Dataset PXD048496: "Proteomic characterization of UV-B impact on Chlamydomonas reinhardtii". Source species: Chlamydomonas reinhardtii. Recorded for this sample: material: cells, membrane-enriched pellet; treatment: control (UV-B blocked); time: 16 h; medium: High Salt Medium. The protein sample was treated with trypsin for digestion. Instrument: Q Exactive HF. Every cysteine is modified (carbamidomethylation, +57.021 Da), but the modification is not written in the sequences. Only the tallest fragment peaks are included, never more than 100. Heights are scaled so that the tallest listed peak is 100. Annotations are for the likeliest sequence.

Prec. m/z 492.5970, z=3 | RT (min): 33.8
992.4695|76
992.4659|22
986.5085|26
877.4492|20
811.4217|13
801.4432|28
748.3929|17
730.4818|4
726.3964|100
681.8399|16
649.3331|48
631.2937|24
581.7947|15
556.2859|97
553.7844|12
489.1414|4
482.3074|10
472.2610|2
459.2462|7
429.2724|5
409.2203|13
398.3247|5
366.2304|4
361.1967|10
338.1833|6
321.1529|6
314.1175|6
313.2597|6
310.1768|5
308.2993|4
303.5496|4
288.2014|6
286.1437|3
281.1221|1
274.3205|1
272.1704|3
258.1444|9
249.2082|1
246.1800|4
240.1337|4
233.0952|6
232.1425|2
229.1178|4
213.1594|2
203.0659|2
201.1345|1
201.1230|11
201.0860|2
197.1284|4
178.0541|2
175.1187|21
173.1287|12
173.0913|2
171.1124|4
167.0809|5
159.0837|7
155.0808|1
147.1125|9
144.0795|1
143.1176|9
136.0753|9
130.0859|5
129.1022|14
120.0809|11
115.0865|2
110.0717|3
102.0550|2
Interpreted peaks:
m/z 992.4695: y8
m/z 649.3331: y5
m/z 877.4492: y7
m/z 748.3929: y6
m/z 681.8399: y12 2+
m/z 581.7947: y10 2+
m/z 129.1022: y1-H2O
m/z 173.1287: a2
m/z 201.1230: b2
m/z 147.1125: y1
m/z 258.1444: internal-SLG
m/z 130.0859: y1-NH3
m/z 240.1337: internal-SLG-H2O
m/z 246.1800: y2
m/z 102.0550: immonium E
Top candidate: LSLGIDEVKDCVK, near certain, 99%
Modified residues: only the fixed ones | Chemical formula: C63H110N16O22S | Monoisotopic mass: 1474.7701 Da | Error: -0.6 ppm | Explained intensity: 33% | Bonds covered: 9 of 12 | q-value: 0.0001 | Stretches of unproven order: G4-I5, K9-C11